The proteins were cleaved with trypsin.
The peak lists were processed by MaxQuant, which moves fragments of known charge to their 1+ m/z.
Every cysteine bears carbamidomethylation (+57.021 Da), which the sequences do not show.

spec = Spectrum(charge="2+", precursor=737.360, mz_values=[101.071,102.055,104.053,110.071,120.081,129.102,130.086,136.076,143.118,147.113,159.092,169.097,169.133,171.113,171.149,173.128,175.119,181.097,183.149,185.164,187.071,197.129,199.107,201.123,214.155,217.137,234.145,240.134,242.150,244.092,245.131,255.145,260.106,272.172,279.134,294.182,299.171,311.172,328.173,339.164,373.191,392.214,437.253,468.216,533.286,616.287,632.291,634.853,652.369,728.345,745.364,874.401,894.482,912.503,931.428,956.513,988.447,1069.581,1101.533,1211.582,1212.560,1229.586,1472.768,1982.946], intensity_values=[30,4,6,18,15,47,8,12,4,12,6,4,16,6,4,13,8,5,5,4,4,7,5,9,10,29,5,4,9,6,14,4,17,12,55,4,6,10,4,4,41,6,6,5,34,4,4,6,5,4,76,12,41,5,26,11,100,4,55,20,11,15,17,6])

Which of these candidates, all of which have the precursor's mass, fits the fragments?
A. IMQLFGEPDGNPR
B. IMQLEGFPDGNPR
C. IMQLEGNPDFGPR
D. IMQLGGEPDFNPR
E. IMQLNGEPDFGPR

Answer: D

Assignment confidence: 0.99
Fragment matches:
101.071	immonium Q
102.055	immonium E
104.053	immonium M
120.081	immonium F
143.118	internal LG-28
171.113	internal LG
175.119	y1
187.071	internal GE
214.155	internal QL-28
217.137	a2
242.150	internal QL
244.092	internal GGE
245.131	b2
255.145	y2-17
260.106	internal MQ
272.172	y2
299.171	internal QLG
373.191	b3
533.286	y4
745.364	y6
874.401	y7
931.428	y8
988.447	y9
1101.533	y10
1211.582	y11-18
1212.560	y11-17
1229.586	y11